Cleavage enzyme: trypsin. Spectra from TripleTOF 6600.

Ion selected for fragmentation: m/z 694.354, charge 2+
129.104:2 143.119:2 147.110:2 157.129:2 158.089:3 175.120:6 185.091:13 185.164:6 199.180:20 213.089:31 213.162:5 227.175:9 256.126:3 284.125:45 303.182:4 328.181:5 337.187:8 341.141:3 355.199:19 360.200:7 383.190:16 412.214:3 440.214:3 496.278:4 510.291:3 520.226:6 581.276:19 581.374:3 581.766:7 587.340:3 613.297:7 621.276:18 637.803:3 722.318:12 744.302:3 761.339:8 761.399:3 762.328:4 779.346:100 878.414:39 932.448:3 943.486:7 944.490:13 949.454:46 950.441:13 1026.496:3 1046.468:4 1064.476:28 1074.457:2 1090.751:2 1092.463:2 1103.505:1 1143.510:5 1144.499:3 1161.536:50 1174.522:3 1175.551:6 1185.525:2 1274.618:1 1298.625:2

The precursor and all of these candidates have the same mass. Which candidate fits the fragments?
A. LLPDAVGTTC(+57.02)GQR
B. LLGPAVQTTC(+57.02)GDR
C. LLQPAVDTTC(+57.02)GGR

Candidate A.

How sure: 0.99
Assignments:
158.089	y1-NH3
175.120	y1
185.091	internal PD-CO
199.180	a2
213.089	internal PD
227.175	b2
284.125	internal PDA
303.182	y2
360.200	y3
383.190	internal PDAV
440.214	internal PDAVG
510.291	b5
520.226	y4
581.276	y11 2+
621.276	y5
637.803	y12 2+
722.318	y6
761.339	y7-H2O
762.328	y7-NH3
779.346	y7
878.414	y8
949.454	y9
1046.468	y10-H2O
1064.476	y10
1143.510	y11-H2O
1144.499	y11-NH3
1161.536	y11
1274.618	y12